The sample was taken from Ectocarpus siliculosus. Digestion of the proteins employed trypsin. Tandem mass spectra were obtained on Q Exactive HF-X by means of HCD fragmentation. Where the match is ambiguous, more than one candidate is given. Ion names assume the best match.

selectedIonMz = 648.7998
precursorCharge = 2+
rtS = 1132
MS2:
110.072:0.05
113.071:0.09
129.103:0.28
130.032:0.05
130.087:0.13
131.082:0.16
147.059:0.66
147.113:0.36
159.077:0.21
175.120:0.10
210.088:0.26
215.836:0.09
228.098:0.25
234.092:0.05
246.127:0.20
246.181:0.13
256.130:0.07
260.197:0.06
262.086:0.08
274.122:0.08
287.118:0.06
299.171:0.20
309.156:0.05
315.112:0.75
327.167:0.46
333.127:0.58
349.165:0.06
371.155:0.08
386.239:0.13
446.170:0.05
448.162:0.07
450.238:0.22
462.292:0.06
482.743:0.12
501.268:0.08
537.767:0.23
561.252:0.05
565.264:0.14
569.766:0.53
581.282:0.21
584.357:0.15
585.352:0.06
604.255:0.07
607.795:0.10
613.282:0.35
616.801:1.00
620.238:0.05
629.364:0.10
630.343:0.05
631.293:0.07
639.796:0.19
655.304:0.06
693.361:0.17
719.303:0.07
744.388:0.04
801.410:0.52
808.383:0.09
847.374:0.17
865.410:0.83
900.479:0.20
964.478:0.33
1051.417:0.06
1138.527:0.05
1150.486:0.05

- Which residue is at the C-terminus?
  K, that is, lysine.

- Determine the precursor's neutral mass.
  The neutral mass is 1295.585 Da, from (m/z − 1.00728) × 2.

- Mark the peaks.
  prec-CH4SO++ (616.801); y8 (865.410); b3-H2O (315.112); b3 (333.127); y10++ (569.766); y8-CH4SO (801.410); y1 (147.113); y11++ (613.282); y9 (964.478); y1-H2O (129.103); y10-CH4SO++ (537.767); y4 (450.238); b2 (159.077); y11-CH4SO++ (581.282); int(C[Propionamide]V-CO) (246.127); y9-CH4SO (900.479); prec-H2O++ (639.796); y6 (693.361); a2 (131.082); y5 (565.264); y4-CH4SO (386.239); y2 (246.181); y1-NH3 (130.087); y9++ (482.743); y6-CH4SO (629.364); y7 (808.383); y5-CH4SO (501.268); int(SC[Propionamide]) (262.086); int(C[Propionamide]V) (274.122); b10 (1051.417); y10 (1138.527); b11 (1150.486); int(SC[Propionamide]-CO) (234.092); y10-NH3++ (561.252); int(C[Propionamide]VGD) (446.170); y7-CH4SO (744.388)

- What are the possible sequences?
  ASC[Propionamide]VGDKDGM[Oxidation]VK
Assignment confidence: 90%

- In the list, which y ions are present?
  y1, y2, y4, y5, y6, y7, y8, y9, y10 and y11.

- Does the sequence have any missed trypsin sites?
  The count is 1, after K7.

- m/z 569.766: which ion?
  Peak at m/z 569.766, assigned y10++: the last 10 residues (CVGDKDGMVK), charge 2+.